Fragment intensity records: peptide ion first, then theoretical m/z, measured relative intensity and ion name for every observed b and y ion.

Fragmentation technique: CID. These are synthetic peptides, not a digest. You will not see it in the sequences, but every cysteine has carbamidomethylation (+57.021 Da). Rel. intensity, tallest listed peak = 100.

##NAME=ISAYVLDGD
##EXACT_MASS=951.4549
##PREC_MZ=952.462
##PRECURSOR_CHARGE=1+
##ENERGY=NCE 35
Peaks
306.093 Th, 2 = y(3)+
419.177 Th, 6 = y(4)+
435.224 Th, 5 = b(4)+
518.246 Th, 25 = y(5)+
534.292 Th, 73 = b(5)+
647.376 Th, 46 = b(6)+
681.309 Th, 20 = y(6)+
752.346 Th, 17 = y(7)+
762.403 Th, 100 = b(7)+
819.425 Th, 51 = b(8)+
839.378 Th, 3 = y(8)+
$$$$

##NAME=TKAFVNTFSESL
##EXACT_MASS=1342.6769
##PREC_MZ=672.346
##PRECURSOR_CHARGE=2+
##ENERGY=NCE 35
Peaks
219.134 Th, 21 = y(2)+
230.150 Th, 7 = b(2)+
301.187 Th, 7 = b(3)+
331.187 Th, 4 = b(6)++
348.177 Th, 7 = y(3)+
381.711 Th, 4 = b(7)++
435.209 Th, 23 = y(4)+
448.255 Th, 30 = b(4)+
455.245 Th, 3 = b(8)++
498.761 Th, 7 = b(9)++
547.324 Th, 100 = b(5)+
563.282 Th, 16 = b(10)++
582.277 Th, 32 = y(5)+
606.798 Th, 85 = b(11)++
621.822 Th, 7 = y(11)++
661.367 Th, 23 = b(6)+
683.325 Th, 15 = y(6)+
762.414 Th, 37 = b(7)+
797.368 Th, 71 = y(7)+
896.436 Th, 40 = y(8)+
909.483 Th, 73 = b(8)+
996.515 Th, 27 = b(9)+
1043.504 Th, 8 = y(9)+
1114.542 Th, 29 = y(10)+
1125.557 Th, 86 = b(10)+
1212.589 Th, 10 = b(11)+
$$$$

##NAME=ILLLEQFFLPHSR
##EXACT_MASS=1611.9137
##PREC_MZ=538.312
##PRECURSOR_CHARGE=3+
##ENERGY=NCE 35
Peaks
200.109 Th, 1 = y(3)++
227.175 Th, 10 = b(2)+
248.635 Th, 1 = y(4)++
305.177 Th, 4 = y(5)++
340.259 Th, 4 = b(3)+
452.245 Th, 1 = y(7)++
453.344 Th, 2 = b(4)+
496.263 Th, 6 = y(4)+
516.275 Th, 2 = y(8)++
580.796 Th, 6 = y(9)++
609.347 Th, 1 = y(5)+
637.338 Th, 11 = y(10)++
693.880 Th, 100 = y(11)++
750.422 Th, 7 = y(12)++
1004.582 Th, 2 = b(8)+
$$$$

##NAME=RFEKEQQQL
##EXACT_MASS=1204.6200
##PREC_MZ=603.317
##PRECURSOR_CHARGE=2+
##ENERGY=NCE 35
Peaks
260.160 Th, 14 = y(2)+
304.177 Th, 31 = b(2)+
345.682 Th, 5 = b(5)++
387.211 Th, 3 = y(6)++
388.219 Th, 8 = y(3)+
409.711 Th, 16 = b(6)++
433.219 Th, 100 = b(3)+
451.733 Th, 3 = y(7)++
473.741 Th, 33 = b(7)++
516.278 Th, 10 = y(4)+
525.267 Th, 2 = y(8)++
537.770 Th, 89 = b(8)++
561.314 Th, 56 = b(4)+
645.320 Th, 3 = y(5)+
690.357 Th, 53 = b(5)+
773.415 Th, 23 = y(6)+
818.416 Th, 71 = b(6)+
902.458 Th, 5 = y(7)+
946.474 Th, 83 = b(7)+
1049.526 Th, 5 = y(8)+
$$$$